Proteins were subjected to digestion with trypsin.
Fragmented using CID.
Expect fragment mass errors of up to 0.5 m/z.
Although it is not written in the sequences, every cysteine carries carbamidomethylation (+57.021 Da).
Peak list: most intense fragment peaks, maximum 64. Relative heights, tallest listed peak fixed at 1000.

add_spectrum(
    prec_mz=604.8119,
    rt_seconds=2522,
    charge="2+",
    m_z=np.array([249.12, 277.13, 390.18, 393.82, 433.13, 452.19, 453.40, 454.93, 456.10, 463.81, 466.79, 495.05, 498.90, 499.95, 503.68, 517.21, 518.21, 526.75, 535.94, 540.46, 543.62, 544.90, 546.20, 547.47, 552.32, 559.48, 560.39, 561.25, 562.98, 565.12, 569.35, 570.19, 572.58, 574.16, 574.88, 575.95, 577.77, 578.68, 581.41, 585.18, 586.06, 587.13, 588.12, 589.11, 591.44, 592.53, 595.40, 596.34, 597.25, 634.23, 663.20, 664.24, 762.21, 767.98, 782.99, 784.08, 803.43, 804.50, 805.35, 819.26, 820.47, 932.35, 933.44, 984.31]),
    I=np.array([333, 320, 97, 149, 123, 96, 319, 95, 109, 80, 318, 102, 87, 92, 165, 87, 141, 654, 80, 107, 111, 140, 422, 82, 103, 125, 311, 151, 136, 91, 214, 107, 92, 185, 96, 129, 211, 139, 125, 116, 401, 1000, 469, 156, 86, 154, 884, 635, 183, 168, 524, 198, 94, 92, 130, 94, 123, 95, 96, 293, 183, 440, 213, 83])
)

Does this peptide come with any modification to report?
Modifications to report: none.

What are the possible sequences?
YLLGVTEEER - 0.98

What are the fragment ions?
249.12 = a2; 277.13 = b2; 390.18 = b3; 433.13 = y3; 466.79 = y8 2+; 546.20 = b5; 595.40 = p-H2O 2+; 663.20 = y5; 664.24 = y5 isotope; 762.21 = y6; 819.26 = y7; 932.35 = y8; 933.44 = y8 isotope

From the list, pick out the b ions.
b2, b3 and b5.

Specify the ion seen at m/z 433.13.
Identity of m/z 433.13: y3 - the last 3 residues (EER), charge 1+.

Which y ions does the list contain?
y3, y5, y6, y7 and y8.

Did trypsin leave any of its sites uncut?
The peptide contains none.